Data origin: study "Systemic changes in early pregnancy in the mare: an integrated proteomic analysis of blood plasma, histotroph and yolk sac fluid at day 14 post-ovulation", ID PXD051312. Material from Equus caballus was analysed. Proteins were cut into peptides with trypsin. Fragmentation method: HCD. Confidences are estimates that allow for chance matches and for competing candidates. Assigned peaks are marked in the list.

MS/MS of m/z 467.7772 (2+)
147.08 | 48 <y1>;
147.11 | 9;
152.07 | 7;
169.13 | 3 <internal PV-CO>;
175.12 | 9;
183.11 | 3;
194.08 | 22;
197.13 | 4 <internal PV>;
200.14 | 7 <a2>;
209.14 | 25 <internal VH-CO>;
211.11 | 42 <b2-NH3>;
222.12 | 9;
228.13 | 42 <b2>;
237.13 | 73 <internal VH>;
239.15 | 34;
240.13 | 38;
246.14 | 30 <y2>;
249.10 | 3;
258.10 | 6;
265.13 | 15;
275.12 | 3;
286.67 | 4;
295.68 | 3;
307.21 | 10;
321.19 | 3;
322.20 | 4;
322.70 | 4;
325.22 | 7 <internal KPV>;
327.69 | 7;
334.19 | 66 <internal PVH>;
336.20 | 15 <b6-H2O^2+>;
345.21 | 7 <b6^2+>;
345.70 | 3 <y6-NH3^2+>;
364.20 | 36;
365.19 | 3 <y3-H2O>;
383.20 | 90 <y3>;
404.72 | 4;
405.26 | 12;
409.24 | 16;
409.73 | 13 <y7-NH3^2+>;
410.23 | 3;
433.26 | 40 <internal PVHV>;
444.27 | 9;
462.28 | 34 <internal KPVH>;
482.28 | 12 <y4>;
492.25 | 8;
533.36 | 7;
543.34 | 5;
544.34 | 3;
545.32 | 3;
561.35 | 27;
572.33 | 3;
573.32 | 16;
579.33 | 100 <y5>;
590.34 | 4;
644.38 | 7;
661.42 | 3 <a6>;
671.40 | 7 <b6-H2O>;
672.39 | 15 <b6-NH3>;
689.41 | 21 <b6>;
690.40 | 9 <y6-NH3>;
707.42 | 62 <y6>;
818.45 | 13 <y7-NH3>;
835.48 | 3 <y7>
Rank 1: VQKPVHVQ 99%
Modifications: none; Backbone bonds with an ion: 7 of 7; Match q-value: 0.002; From protein: protein-glutamine gamma-glutamyltransferase (TGM3, F6YMM5); Protein positions: 608-615; Peptide ends: one end was not made by the enzyme; Order not shown by the fragments: none